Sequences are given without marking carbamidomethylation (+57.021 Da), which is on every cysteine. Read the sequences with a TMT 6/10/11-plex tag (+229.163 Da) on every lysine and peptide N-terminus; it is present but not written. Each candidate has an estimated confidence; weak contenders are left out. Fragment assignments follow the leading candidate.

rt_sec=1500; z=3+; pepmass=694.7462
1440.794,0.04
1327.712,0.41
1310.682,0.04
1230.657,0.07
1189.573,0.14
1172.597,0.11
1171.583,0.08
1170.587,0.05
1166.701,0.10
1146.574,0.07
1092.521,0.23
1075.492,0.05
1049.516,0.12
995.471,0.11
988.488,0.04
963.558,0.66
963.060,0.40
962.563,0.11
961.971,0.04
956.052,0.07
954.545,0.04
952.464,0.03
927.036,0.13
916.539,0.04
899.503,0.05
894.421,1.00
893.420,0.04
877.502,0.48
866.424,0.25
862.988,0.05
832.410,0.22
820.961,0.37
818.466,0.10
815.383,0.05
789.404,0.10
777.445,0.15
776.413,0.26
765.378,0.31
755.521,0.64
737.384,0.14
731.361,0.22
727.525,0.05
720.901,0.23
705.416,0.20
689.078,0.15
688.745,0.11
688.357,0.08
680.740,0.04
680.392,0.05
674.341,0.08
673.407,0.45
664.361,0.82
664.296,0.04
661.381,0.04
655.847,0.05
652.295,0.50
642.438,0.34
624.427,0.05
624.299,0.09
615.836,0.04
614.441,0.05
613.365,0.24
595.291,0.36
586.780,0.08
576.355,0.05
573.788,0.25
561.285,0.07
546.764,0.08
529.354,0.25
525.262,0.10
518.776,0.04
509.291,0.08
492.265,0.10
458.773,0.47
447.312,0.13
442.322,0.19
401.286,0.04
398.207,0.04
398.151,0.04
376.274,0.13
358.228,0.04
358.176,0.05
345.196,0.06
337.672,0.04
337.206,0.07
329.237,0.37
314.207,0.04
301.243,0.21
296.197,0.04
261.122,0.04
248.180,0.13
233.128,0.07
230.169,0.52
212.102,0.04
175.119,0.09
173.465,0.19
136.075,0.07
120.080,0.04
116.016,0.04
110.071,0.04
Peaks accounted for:
mz,ion
376.27,y1 +K
447.31,y2 +A
576.36,y3 +E
673.41,y4 +P
337.21,y4++
916.54,y6 +SR
458.77,y6++
1230.66,y10
615.84,y10++
1327.71,y11 +P
664.36,y11++
1440.79,y12 +L
720.90,y12++
777.45,y13++ +L
820.96,y14++ +S
877.50,y15++ +L
329.24,b1 +V
442.32,b2 +L
529.35,b3 +S
642.44,b4 +L
755.52,b5 +L
1166.70,b10
705.42,b12++ +SR
818.47,b14++ +PE
1310.68,y11-NH3
655.85,y11-NH3++
624.43,b4-H2O
301.24,a1
614.44,a4
727.53,a5
688.75,parent-H2O+++
689.08,parent-NH3+++
212.10,internal PGG
296.20,internal LSL-H2O
314.21,internal LSL
230.17,intact tag
Possible peptides: {"VLSLLPGGAESRPEAK": "99%"}
PTMs: only the fixed ones | Explained intensity: 47% | Bond coverage: 11 of 15 | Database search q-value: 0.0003 | Taxon: Chaetomium thermophilum | Observed mass: 2081.217 Da | Residues whose order the peaks leave open: G7-E10, S11-R12

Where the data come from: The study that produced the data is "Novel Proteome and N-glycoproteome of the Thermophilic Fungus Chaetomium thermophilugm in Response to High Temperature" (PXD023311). Origin (species): Thermochaetoides thermophila. Experimental condition: strain: CGMCC 3.17990; material: mycelium; medium: CCM medium; time: 3 days growth; temperature: 30, 50 and 55 °C mixed in one TMT set; fraction: 18. Digest: trypsin. Data were collected with HCD fragmentation on Q Exactive Plus.